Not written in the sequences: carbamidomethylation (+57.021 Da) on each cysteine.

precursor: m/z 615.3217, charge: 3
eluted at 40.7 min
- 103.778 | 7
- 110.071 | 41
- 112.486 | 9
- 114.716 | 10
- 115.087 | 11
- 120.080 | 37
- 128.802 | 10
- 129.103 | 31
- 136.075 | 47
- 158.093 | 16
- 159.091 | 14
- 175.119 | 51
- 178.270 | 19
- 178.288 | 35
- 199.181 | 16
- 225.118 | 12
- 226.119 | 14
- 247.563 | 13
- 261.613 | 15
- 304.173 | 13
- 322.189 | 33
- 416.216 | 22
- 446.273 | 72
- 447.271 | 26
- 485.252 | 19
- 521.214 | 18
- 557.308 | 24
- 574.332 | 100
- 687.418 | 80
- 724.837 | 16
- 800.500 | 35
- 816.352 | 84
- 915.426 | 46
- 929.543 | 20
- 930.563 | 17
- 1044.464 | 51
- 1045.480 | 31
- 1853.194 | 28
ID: ALHYSDEVEIIQGLTR (almost certain)
Modifications: none | Explained intensity: 63% | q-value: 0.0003 | Organism: Homo sapiens | Observed mass: 1842.943 Da
Fragment matches:
110.071	Imm-H
136.075	Imm-Y
158.093	y1-NH3
175.119	y1
322.189	b3
446.273	y4
485.252	b4
557.308	y5-NH3
574.332	y5
687.418	y6
800.500	y7
816.352	b7
915.426	b8
929.543	y8
1044.464	b9

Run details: The sample material stems from Homo sapiens. The study asks how leader and follower cell subpopulations, isolated from a collectively invading cancer cell population by image-guided selection (SaGA), communicate during cooperative invasion. Conditioned media from the two subpopulations were compared by label-free proteomics to define differences in their secreted proteins. Recorded for this sample: material: conditioned medium; strain: follower subpopulation. The sample was digested using trypsin. Mass spectrometer: Thermo Orbitrap Fusion Lumos Tribrid. Fragmentation method: HCD.